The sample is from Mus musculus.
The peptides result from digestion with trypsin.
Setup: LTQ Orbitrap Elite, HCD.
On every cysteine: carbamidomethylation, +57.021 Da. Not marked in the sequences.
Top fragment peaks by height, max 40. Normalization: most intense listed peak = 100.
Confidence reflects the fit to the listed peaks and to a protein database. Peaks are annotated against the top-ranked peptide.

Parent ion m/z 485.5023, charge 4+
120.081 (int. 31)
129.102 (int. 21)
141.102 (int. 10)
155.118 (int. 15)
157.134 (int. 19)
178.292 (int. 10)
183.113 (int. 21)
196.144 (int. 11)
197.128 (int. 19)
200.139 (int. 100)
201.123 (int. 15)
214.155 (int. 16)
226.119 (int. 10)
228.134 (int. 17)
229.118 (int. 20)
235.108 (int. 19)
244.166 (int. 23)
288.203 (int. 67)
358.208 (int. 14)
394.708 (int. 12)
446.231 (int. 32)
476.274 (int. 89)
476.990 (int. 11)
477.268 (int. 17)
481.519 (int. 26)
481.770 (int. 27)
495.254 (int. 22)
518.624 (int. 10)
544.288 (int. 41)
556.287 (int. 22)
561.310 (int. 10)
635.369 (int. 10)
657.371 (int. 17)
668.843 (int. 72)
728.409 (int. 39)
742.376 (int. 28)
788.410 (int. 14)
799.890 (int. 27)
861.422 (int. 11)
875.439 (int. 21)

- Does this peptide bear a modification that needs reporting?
  No, there is none to report.

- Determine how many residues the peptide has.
  Peptide length = 16 residues.

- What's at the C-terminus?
  Arginine [R].

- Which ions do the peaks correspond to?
  288.203,y2 +IR
788.410,y6
394.708,y6^2
875.439,y7 +S
556.287,y9^2 +HV
668.843,y11^2 +PQ
446.231,y11^3
742.376,y12^2 +F
495.254,y12^3
799.890,y13^2 +D
228.134,b2 +NI
200.139,a2
201.123,internal-LD-CO
226.119,internal-PQ
229.118,internal-LD
120.081,imm(F)

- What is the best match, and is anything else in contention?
  NILDFPQHVSPCKDIR [0.99]

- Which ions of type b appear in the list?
  b2.

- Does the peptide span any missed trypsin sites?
  The missed-cleavage count is 1, with no cut after K13.

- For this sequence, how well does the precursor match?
  We calculate m/z 485.5018, so the error is +1.0 ppm.

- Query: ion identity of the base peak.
  You are looking at a2 at m/z 200.139, which corresponds to the first 2 residues (NI), charge 1+, minus CO.